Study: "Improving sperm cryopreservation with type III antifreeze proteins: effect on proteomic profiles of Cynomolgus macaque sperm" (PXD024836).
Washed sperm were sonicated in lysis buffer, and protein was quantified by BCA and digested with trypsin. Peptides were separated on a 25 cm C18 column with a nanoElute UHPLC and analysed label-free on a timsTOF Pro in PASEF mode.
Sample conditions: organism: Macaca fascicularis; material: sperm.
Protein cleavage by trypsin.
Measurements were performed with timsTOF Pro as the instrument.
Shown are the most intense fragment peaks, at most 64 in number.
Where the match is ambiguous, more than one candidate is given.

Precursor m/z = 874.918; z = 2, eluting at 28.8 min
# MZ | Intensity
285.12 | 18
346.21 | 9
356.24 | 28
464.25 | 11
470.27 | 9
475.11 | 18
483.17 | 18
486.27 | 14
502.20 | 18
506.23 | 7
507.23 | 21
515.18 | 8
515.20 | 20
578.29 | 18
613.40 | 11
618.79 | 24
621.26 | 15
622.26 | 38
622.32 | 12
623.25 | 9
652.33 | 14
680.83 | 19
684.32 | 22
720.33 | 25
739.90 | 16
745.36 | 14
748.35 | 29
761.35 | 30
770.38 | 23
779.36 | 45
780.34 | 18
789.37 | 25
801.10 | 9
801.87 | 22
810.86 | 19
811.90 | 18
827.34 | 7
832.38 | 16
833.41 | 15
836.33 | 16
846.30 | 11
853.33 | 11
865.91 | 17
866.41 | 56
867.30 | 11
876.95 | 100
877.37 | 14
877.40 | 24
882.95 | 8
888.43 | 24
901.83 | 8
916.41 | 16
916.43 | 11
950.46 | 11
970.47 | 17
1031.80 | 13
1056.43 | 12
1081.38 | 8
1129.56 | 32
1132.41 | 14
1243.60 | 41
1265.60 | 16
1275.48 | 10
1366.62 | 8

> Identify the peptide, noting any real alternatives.
1) AGVGVEHEHLVDC(+57.02)AQK: 99%

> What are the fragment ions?
866.41,p-NH3++
779.36,b8+
1243.60,b12+
761.35,y13++
720.33,y6+
888.43,a9+
618.79,y10++
801.87,b15++
865.91,p-H2O++
970.47,y8+
833.41,y7+
621.26,y5+
622.32,b12++
916.43,b9+
346.21,y3+
506.23,y4+

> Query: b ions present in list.
b8, b9, b12 and b15.

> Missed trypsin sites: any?
No, none.

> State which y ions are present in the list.
y3, y4, y5, y6, y7, y8, y10 and y13.

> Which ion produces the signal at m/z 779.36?
Ion: b8+. m/z: 779.36. Corresponds to the first 8 residues (AGVGVEHE), charge 1+.